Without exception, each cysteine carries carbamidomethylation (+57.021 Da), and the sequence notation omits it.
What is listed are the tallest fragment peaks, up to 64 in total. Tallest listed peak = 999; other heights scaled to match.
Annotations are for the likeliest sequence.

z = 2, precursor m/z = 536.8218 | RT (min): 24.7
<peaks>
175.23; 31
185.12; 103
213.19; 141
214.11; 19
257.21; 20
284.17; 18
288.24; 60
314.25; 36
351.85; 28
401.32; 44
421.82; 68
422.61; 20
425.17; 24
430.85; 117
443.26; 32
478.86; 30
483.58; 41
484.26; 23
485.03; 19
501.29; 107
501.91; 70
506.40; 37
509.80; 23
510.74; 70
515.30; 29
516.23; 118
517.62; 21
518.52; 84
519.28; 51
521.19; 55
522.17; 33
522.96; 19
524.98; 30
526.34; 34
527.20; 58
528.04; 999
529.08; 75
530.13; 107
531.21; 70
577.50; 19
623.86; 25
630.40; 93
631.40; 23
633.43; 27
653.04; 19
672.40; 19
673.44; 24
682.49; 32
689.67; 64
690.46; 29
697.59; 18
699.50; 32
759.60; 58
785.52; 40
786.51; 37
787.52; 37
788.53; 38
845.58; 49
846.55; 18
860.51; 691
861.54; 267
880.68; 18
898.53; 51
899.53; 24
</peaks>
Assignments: [(175.23, "y1"), (185.12, "a2"), (213.19, "b2"), (288.24, "y2"), (314.25, "b3"), (401.32, "y3"), (425.17, "b4-H2O"), (430.85, "y7^2"), (443.26, "b4"), (516.23, "a5"), (526.34, "b5-H2O"), (528.04, "p-H2O^2"), (630.40, "y5"), (631.40, "y5 13C"), (672.40, "b6"), (785.52, "b7"), (860.51, "y7"), (861.54, "y7 13C"), (898.53, "b8"), (899.53, "b8 13C")]
Suggested sequence: IVTETQLLR (prob. 0.99)
PTMs: none
Elemental formula: C47H85N13O15
Error: +0.2 ppm
Intensity explained: 63%

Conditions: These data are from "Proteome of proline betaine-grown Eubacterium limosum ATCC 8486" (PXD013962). The material is from Eubacterium limosum. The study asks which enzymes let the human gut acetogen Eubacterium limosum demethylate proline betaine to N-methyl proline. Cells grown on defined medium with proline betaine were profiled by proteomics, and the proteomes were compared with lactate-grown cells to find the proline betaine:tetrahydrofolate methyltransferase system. Conditions of this sample: strain: ATCC 8486; material: cells; medium: defined medium with 50 mM proline betaine; treatment: growth substrate proline betaine. Enzyme used for proteolysis: trypsin. Which instrument? Orbitrap Fusion. Low-resolution MS/MS; allow 0.5 m/z on fragment masses.